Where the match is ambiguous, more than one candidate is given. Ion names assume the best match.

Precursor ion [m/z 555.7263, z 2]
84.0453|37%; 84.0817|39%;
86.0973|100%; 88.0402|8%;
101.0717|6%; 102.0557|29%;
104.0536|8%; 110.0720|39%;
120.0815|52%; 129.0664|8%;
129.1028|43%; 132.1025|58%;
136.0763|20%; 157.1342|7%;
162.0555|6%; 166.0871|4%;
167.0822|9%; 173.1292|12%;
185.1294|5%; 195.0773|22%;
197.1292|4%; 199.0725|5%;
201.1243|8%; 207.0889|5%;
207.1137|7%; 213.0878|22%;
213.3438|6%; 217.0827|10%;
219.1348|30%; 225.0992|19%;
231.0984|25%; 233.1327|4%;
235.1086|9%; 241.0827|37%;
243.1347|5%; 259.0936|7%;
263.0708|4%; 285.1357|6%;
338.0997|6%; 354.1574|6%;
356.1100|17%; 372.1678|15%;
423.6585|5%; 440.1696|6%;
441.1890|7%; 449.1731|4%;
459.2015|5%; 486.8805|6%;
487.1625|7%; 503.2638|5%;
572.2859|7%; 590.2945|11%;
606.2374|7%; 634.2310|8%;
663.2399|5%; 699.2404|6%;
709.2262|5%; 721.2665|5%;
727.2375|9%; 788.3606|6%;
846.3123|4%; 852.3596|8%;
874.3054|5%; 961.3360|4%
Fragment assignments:
84.0453,imm. E-H2O
86.0973,imm. L/I
88.0402,imm. D
102.0557,a1+
104.0536,imm. M
110.0720,imm. H
120.0815,imm. F
132.1025,y1+
201.1243,y2-H2O+
207.0889,internal SH-H2O
207.1137,internal FS-CO
219.1348,y2+
225.0992,internal SH
231.0984,a2+
235.1086,internal FS
241.0827,b2-H2O+
259.0936,b2+
263.0708,internal DM[Oxidation]
285.1357,internal HF
354.1574,internal SHF-H2O
356.1100,b3-H2O+
372.1678,internal SHF
459.2015,internal SHFS
487.1625,internal DM[Oxidation]SH
503.2638,y4+
572.2859,y5-H2O+
590.2945,y5+
727.2375,b6-H2O+
788.3606,y7-CH4SO+
852.3596,y7+
874.3054,b7-H2O+
961.3360,b8-H2O+
Best hit: EEDM[Oxidation]SHFSL
Estimated probability: 0.99
Calculated monoisotopic mass: 1109.4335 Da
Precursor error: +4.1 ppm
Share of listed intensity explained: 66%
Bond coverage: 5 of 8
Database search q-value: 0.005
Protein's organism: Homo sapiens
Order not fixed by the main ion series: D3-M4, H6-F7

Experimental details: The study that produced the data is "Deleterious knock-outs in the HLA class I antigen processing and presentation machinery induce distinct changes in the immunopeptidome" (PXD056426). The biological source of the sample is Homo sapiens. The sample: strain: HAP1; material: cultured cells; extract: HLA class I immunopeptides (W6/32 immunoprecipitation). Enzyme field: none; sample not digested. Instrument: Q Exactive HF, HCD.